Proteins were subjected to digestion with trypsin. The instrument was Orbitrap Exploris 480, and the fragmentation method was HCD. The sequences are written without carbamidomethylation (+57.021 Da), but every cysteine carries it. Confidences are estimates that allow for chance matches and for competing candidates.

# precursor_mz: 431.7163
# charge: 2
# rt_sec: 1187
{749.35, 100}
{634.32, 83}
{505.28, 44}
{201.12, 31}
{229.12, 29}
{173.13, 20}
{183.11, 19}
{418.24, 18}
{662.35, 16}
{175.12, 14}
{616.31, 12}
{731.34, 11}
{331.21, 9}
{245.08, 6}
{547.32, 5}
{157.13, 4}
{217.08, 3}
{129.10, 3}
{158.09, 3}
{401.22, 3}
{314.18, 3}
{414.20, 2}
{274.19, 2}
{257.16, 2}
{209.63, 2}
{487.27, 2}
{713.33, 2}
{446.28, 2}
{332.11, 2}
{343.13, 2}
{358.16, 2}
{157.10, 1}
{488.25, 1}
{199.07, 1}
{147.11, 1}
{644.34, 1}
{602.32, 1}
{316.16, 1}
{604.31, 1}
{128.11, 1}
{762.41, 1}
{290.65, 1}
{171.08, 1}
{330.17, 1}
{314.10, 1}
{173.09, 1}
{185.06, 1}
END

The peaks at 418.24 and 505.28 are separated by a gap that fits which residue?
Gap 87.04: serine (S), residue mass 87.03.

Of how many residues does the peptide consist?
Its length is 8 residues.

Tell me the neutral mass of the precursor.
Applying (m/z − 1.00728) × 2 yields 861.418 Da.

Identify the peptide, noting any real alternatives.
LDESSGVR
Confidence: firm, 99%

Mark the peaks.
749.35 y7, 634.32 y6, 505.28 y5, 201.12 a2, 229.12 b2, 418.24 y4, 175.12 y1, 616.31 y6-H2O, 731.34 y7-H2O, 331.21 y3, 245.08 DE internal, 217.08 ES internal, 129.10 GV-CO internal, 158.09 y1-NH3, 401.22 y4-NH3, 314.18 y3-NH3, 274.19 y2, 257.16 y2-NH3, 209.63 y4^2, 487.27 y5-H2O, 332.11 DES internal, 358.16 b3, 157.10 GV internal, 488.25 y5-NH3, 199.07 ES-H2O internal, 330.17 a3, 314.10 DES-H2O internal

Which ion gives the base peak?
The peak at m/z 749.35 comes from y7, that is, the last 7 residues (DESSGVR), charge 1+.

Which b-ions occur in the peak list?
b2 and b3.

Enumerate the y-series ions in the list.
y1, y2, y3, y4, y5, y6 and y7.